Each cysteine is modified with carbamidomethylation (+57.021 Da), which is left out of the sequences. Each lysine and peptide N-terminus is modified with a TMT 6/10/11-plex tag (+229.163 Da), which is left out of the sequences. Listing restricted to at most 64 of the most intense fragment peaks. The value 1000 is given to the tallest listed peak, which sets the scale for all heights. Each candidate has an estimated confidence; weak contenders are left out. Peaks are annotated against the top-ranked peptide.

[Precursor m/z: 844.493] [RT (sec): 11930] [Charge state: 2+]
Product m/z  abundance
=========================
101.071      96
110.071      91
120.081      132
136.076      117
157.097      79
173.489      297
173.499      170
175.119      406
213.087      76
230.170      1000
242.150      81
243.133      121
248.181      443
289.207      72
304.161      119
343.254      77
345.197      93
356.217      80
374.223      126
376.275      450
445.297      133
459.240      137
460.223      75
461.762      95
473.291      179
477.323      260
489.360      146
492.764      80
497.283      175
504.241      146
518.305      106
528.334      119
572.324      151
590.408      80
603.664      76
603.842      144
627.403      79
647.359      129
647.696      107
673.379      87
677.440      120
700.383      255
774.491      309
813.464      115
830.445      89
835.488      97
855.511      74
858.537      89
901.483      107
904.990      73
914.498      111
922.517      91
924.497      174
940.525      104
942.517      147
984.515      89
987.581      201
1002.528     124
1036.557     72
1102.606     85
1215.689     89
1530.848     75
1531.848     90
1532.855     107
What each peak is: [(175.119, "y1"), (858.537, "y8"), (987.581, "y9"), (1102.606, "y10"), (1215.689, "y11"), (374.223, "b2"), (473.291, "b3"), (830.445, "b6"), (901.483, "b7"), (1002.528, "b8"), (984.515, "b8-H2O"), (289.207, "a1"), (445.297, "a3"), (835.488, "p-H2O 2+"), (230.170, "tag ion")]
Peptide: SGVLDEATIATILR, probability 99%
Modifications: only the fixed ones
Chemical formula: C71[13C]4H131N18[15N]O24
Explained intensity: 30%
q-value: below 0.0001
Neutral mass: 1686.971 Da
Residues the ladder does not order: S1-G2, I9-L13
Probably co-isolated: NDLQLQVQAEQDNLADAEER [z=3] - y2 304.161, b2 459.240, y4 504.241, b3 572.324, b4 700.383, b5 813.464

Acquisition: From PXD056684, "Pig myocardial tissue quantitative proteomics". The biological source of the sample is Sus scrofa domesticus. Conditions of this sample: strain: Large White; material: myocardial tissue. Protease used: trypsin. Acquisition details: instrument Orbitrap Fusion, fragmentation HCD.